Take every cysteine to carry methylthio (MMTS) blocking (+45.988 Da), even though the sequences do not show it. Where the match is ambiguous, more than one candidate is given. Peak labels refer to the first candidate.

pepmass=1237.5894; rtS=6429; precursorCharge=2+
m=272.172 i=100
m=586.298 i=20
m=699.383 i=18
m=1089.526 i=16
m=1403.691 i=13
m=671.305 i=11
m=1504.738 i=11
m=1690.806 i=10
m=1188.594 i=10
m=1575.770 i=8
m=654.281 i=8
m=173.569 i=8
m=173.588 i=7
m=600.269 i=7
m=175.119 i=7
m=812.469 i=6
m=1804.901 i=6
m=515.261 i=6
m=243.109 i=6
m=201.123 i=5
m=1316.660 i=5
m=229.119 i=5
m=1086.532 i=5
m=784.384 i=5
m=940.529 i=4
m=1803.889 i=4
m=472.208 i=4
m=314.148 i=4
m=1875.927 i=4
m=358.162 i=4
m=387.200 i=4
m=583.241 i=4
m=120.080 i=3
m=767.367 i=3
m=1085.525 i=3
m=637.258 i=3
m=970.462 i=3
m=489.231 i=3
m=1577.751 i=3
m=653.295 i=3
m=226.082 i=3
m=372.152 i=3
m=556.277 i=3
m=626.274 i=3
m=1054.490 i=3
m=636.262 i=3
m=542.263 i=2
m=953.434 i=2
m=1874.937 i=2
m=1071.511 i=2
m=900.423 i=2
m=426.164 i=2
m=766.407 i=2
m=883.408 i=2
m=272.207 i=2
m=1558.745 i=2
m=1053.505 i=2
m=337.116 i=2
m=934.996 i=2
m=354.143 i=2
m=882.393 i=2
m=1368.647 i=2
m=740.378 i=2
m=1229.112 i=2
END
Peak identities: {"175.119": "y1 +R", "272.172": "y2 +P", "387.200": "y3 +D", "515.261": "y4 +Q", "586.298": "y5 +A", "699.383": "y6 +L", "812.469": "y7 +I", "940.529": "y8 +Q", "1089.526": "y9 +C", "1188.594": "y10 +V", "1316.660": "y11 +Q", "1403.691": "y12 +S", "1504.738": "y13 +T", "1575.770": "y14 +A", "1690.806": "y15 +D", "1803.889": "y16 +L", "1874.937": "y17 +A", "229.119": "b2 +DL", "358.162": "b3 +E", "472.208": "b4 +N", "600.269": "b5 +Q", "671.305": "b6 +A", "784.384": "b7 +L", "970.462": "b9 +DA", "1071.511": "b10 +T", "1558.745": "y14-NH3", "583.241": "b5-NH3", "653.295": "b6-H2O", "654.281": "b6-NH3", "767.367": "b7-NH3", "882.393": "b8-NH3", "953.434": "b9-NH3", "1053.505": "b10-H2O", "1054.490": "b10-NH3", "1368.647": "b13-NH3", "201.123": "a2", "243.109": "int(NQ)", "314.148": "int(NQA)", "354.143": "int(ENQ-H2O)", "372.152": "int(ENQ)", "1804.901": "y16 isotope", "1875.927": "y17 isotope"}
Peptide candidates: {"DLENQALDATSQVCQILAQDPR": "very high"}
PTMs: only the fixed ones; Explained intensity: 84%; Bonds covered: 20 of 21; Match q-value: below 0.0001; Neutral mass: 2473.164 Da; Residues whose order the peaks leave open: D1-L2

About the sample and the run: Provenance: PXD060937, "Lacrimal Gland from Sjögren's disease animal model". The sample is from Mus musculus. The study compares the lacrimal gland proteome of a mouse model of Sjögren's disease and aqueous-deficient dry eye with wild-type control mice. Lacrimal glands from 38-week-old male NOD-derived NOR/LtJ mice and age- and sex-matched BALB/c controls were analysed by label-free quantitative proteomics. Recorded for this sample: material: lacrimal gland; strain: NOR/LtJ (NOD-derived); health: Sjögren's disease model (dry eye); time: 38 weeks of age; extract: urea lysate, S-Trap tryptic digest. Proteins were digested with trypsin. Measured on Orbitrap Fusion ETD (HCD).